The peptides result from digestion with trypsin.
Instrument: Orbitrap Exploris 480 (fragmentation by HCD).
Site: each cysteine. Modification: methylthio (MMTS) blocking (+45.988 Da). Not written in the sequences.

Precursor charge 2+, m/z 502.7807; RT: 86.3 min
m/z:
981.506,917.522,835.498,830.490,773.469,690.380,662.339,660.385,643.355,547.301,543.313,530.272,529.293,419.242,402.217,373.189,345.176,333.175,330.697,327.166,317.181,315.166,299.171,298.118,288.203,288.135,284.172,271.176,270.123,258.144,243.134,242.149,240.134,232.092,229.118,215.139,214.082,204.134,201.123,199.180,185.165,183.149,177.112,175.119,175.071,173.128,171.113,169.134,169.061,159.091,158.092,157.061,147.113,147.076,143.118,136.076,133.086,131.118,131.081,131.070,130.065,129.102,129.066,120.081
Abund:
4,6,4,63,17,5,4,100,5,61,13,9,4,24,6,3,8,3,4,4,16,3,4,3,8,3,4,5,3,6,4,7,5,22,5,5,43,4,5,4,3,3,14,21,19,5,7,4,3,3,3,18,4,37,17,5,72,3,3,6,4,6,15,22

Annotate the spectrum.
{"GL-CO internal": 143.118, "a2": 147.076, "b2-H2O": 157.061, "y1-NH3": 158.092, "GL internal": 171.113, "b2": 175.071, "y1": 175.119, "b3-H2O": 214.082, "b3": 232.092, "SGL-H2O internal": 240.134, "LQ internal": 242.149, "SGL internal": 258.144, "y2-NH3": 271.176, "y2": 288.203, "a4": 317.181, "b4-H2O": 327.166, "y5++": 330.697, "b4": 345.176, "LQM internal": 373.189, "y3-NH3": 402.217, "y3": 419.242, "y4-H2O": 529.293, "y4-NH3": 530.272, "y4": 547.301, "y5-NH3": 643.355, "y5": 660.385, "y6": 773.469, "y7": 830.490, "y8": 917.522}

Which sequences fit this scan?
SSGLLQMLR, 0.99

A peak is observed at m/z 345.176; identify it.
m/z 345.176 = b4; the first 4 residues (SSGL), charge 1+.

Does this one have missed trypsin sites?
It has none.